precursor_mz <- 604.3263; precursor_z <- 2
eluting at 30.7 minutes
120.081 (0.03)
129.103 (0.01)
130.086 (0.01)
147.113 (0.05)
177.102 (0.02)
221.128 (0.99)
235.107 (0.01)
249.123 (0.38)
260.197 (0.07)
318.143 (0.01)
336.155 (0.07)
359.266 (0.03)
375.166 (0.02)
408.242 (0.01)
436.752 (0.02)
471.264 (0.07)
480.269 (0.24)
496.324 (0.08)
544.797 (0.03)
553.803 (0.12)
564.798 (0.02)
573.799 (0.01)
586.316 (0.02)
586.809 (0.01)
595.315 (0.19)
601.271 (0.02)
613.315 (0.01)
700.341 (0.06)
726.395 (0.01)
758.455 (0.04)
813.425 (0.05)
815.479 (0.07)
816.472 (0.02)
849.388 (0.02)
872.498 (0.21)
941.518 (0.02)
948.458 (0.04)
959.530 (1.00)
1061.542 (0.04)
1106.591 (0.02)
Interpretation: TFSGGYVHVLK - 0.99
Chemical formula: C57H86N14O15; Calculated monoisotopic mass: 1206.6397 Da; Mass error: -1.4 ppm; Order taken from the database: Y6-V7
Marked peaks: 147.113 y1; 260.197 y2; 359.266 y3; 496.324 y4; 758.455 y6; 815.479 y7; 408.242 y7^2+; 872.498 y8; 436.752 y8^2+; 959.530 y9; 480.269 y9^2+; 1106.591 y10; 553.803 y10^2+; 249.123 b2; 336.155 b3; 849.388 b8; 948.458 b9; 1061.542 b10; 129.103 y1-18; 130.086 y1-17; 941.518 y9-18; 471.264 y9-18^2+; 544.797 y10-18^2+; 318.143 b3-18; 375.166 b4-18; 221.128 a2; 235.107 FS internal; 120.081 Imm-F

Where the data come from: Conditions of this sample: run type: standard. Fragmentation technique: HCD. Sample: chemically synthesised peptides.